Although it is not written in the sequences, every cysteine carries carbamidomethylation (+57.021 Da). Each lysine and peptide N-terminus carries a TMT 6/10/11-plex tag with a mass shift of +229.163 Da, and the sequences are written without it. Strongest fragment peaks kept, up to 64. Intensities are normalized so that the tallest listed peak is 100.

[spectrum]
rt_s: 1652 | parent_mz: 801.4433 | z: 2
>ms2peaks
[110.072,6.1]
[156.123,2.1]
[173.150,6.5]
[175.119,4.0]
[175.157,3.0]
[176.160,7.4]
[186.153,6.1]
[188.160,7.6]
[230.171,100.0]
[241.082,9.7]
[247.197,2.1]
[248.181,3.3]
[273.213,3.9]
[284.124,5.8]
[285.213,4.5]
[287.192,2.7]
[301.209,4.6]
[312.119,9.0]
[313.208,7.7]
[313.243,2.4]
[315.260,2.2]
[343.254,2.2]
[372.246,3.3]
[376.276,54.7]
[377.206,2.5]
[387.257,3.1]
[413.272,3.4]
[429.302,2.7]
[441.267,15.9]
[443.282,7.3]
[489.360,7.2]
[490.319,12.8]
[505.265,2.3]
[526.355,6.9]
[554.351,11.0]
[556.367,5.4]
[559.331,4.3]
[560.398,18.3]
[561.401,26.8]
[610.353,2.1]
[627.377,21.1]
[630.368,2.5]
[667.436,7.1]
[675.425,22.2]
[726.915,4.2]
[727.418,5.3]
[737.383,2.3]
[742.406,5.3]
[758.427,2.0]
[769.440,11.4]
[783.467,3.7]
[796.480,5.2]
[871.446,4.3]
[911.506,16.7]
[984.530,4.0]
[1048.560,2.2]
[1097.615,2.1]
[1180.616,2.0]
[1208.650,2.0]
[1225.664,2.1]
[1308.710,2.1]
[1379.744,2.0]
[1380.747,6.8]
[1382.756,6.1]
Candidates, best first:
1) M[+15.9949]QILEDHNK - 0.99
Modifications: oxidation on M1; Calculated monoisotopic mass: 1600.8649 Da; Precursor mass error: +4.5 ppm; Matched intensity: 54%; Bonds covered: 8 of 8; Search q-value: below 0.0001; Order taken from the database: none
Peak assignments:
110.072  imm. H
230.171  whole tag
376.276  y1
377.206  b1
441.267  b2-CH4SO
490.319  y2
505.265  b2
554.351  b3-CH4SO
610.353  y3-NH3
627.377  y3
667.436  b4-CH4SO
742.406  y4
769.440  parent-CH4SO^2+
796.480  b5-CH4SO
871.446  y5
911.506  b6-CH4SO
984.530  y6
1048.560  b7-CH4SO
1097.615  y7
1208.650  y8-NH3
1225.664  y8

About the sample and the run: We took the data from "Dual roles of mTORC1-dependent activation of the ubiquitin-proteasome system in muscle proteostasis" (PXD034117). Sampled organism(s): Mus musculus. Recorded for this sample: material: skeletal muscle. Proteolysis: trypsin. Instrument: Q Exactive HF.